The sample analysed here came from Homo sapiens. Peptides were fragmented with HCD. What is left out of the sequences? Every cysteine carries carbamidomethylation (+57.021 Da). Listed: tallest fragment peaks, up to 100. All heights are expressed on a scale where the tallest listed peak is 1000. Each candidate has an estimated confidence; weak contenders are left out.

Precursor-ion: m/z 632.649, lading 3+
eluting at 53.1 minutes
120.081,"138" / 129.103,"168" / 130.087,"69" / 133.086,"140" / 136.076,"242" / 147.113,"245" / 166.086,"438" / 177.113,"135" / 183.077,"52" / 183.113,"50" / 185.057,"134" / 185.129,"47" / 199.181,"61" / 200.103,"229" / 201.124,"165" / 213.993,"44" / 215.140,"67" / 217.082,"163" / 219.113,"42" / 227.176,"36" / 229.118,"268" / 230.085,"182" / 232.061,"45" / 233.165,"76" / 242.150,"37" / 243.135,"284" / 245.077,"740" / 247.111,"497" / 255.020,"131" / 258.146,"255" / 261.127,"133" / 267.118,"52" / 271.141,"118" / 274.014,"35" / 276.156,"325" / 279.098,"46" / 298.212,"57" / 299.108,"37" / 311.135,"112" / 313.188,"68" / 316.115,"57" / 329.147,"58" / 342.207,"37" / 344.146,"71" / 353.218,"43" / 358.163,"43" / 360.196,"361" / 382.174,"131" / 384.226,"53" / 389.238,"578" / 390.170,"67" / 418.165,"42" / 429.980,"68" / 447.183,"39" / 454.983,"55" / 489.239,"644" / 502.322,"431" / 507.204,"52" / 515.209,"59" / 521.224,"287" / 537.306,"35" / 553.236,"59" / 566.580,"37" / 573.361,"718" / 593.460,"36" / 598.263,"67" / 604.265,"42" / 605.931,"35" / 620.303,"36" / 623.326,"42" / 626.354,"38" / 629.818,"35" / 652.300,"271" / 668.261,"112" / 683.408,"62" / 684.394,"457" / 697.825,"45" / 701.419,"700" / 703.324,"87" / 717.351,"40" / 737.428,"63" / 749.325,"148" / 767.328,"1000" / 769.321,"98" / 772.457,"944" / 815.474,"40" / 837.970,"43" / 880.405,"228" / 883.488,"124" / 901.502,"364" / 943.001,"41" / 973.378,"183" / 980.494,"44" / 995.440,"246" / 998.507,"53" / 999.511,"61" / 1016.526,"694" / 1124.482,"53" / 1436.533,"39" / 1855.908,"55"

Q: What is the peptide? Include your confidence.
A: VM(ox)LEYDIDEAQALLEK
Estimated confidence: 0.99
Lower-ranked matches: none found

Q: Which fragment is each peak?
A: y1 (147.113) | y2 (276.156) | y3 (389.238) | y4 (502.322) | y5 (573.361) | y6 (701.419) | y7 (772.457) | y8 (901.502) | y9 (1016.526) | b2 (247.111) | b3 (360.196) | b4 (489.239) | b5 (652.300) | b6 (767.328) | b7 (880.405) | b8 (995.440) | b9 (1124.482) | y1-H2O (129.103) | y1-NH3 (130.087) | y2-H2O (258.146) | y6-H2O (683.408) | y6-NH3 (684.394) | y6-H2O²⁺ (342.207) | y8-H2O (883.488) | y9-H2O (998.507) | b2-CH4SO (183.113) | b6-H2O (749.325) | int. AL (185.129) | int. LL-CO (199.181) | int. AQ (200.103) | int. DI-CO (201.124) | int. LE-CO (215.140) | int. DE-CO (217.082) | int. LL (227.176) | int. DI (229.118) | int. LE (243.135) | int. DE (245.077) | int. M(ox)L (261.127) | int. AQA (271.141) | int. YD (279.098) | int. ALL (298.212) | int. EAQ-H2O (311.135) | int. QAL (313.188) | int. DEA (316.115) | int. EAQ (329.147) | int. DID (344.146) | int. IDE (358.163) | int. AQAL (384.226) | int. M(ox)LE (390.170) | int. LEYD (521.224) | int. M(ox)LEY (553.236) | imm Y (136.076) | y9-H2O M+1 (999.511)

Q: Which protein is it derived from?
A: Prefoldin subunit 3 (VBP1, P61758), residues 131 to 146.

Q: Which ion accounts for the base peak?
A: The peak at m/z 767.328 is the ion b6, which here means the first 6 residues (VMLEYD), charge 1+.

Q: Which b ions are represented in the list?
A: b2, b3, b4, b5, b6, b7, b8 and b9.